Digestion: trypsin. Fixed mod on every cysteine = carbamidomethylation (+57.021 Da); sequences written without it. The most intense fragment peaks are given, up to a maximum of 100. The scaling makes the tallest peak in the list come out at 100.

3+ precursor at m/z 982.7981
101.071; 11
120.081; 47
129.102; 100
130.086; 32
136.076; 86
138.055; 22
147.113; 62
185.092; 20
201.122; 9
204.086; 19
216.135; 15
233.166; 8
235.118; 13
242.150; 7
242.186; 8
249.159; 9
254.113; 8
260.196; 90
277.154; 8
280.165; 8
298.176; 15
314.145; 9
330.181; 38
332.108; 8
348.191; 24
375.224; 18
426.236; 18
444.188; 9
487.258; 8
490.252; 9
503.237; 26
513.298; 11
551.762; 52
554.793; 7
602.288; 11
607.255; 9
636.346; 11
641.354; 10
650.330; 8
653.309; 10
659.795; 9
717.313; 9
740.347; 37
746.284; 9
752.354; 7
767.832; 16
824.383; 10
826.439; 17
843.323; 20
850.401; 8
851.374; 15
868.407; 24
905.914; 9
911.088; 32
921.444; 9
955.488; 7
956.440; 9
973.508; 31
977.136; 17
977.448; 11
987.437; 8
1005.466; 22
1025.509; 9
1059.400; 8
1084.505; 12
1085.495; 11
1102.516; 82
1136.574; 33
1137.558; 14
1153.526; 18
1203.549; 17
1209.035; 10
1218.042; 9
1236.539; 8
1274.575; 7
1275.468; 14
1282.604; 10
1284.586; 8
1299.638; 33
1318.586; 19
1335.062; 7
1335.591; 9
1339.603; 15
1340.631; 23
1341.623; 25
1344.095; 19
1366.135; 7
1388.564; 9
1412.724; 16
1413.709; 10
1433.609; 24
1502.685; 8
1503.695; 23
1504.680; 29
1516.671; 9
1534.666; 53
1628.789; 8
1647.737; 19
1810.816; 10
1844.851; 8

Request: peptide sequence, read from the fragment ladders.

The 3+ precursor ion, m/z 982.7981, has neutral mass 2945.372 Da.

y fragments, read from the C-terminus, starting with one water and one proton (19.018):
y1 147.113: +128.095 = K
y2 260.196: +113.083 = L/I
y3 375.224: +115.028 = D
y4 490.252: +115.028 = D
y5 653.309: +163.057 = Y
y6 740.347: +87.038 = S
y7 868.407: +128.060 = Q
y8 1005.466: +137.059 = H
y9 1102.516: +97.050 = P
y10 1203.549: +101.033 = T
y11 1318.586: +115.037 = D
y12 1433.609: +115.023 = D
y13 1534.666: +101.057 = T
y14 1647.737: +113.071 = L/I
y15 1810.816: +163.079 = Y
Delta (MH+ - last y): 1135.56 = a stretch of undetermined residues

From a start of one proton (1.007), the b ions read from the N-terminal end:
b2 216.135: +215.128 = maybe K + S; order not shown
b? 513.298: +297.163 = a stretch of undetermined residues
b? 641.354: +128.056 = Q
b? 826.439: +185.085 = maybe A + N, or G + Q; order not shown
b? 973.508: +147.069 = F
b? 1136.574: +163.066 = Y
b? 1299.638: +163.064 = Y
b? 1412.724: +113.086 = L/I
b? 1628.789: +216.065 = maybe D + T, or E + S; order not shown
b? 1844.851: +216.062 = maybe D + T, or E + S; order not shown

These singly charged ions give only part of the sequence: (215.128 Da)(297.163 Da)Q(185.085 Da)FYYLTDDTPHQSYDDLK. L stands for leucine or isoleucine, which have the same mass.

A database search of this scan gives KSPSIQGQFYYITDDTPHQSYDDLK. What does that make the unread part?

- KS: calculated 215.127, observed 215.128
- PSI: calculated 297.169, observed 297.163
- GQ: calculated 185.080, observed 185.085
The whole peptide comes to 2945.372 Da, against 2945.372 measured.

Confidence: 99%
What each peak is: 101.071 immonium Q, 120.081 immonium F, 129.102 y1-H2O, 130.086 y1-NH3, 136.076 immonium Y, 147.113 y1, 185.092 int(SP), 201.122 int(SI), 216.135 b2, 235.118 int(PH), 242.150 int(IQ), 242.186 y2-H2O, 249.159 int(YI-CO), 260.196 y2, 277.154 int(YI), 280.165 int(PSI-H2O), 298.176 int(PSI), 314.145 int(QGQ), 332.108 int(TDD), 375.224 y3, 426.236 int(PSIQ), 487.258 b9^2, 490.252 y4, 503.237 y8^2, 513.298 b5, 551.762 y9^2, 602.288 y10^2, 641.354 b6, 650.330 b11^2, 653.309 y5, 659.795 y11^2, 717.313 y12^2, 740.347 y6, 767.832 y13^2, 824.383 y14^2, 826.439 b8, 850.401 y7-H2O, 851.374 y7-NH3, 868.407 y7, 905.914 y15^2, 911.088 y23^3, 955.488 b9-H2O, 973.508 b9, 977.136 parent-NH3^3, 987.437 y16^2, 1005.466 y8, 1084.505 y9-H2O, 1085.495 y9-NH3, 1102.516 y9, 1136.574 b10, 1153.526 y19^2, 1203.549 y10, 1209.035 y20-NH3^2, 1282.604 b11-NH3, 1299.638 b11, 1318.586 y11, 1335.591 b23-NH3^2, 1344.095 b23^2, 1366.135 y23^2, 1412.724 b12, 1433.609 y12, 1516.671 y13-H2O, 1534.666 y13, 1628.789 b14, 1647.737 y14, 1810.816 y15, 1844.851 b16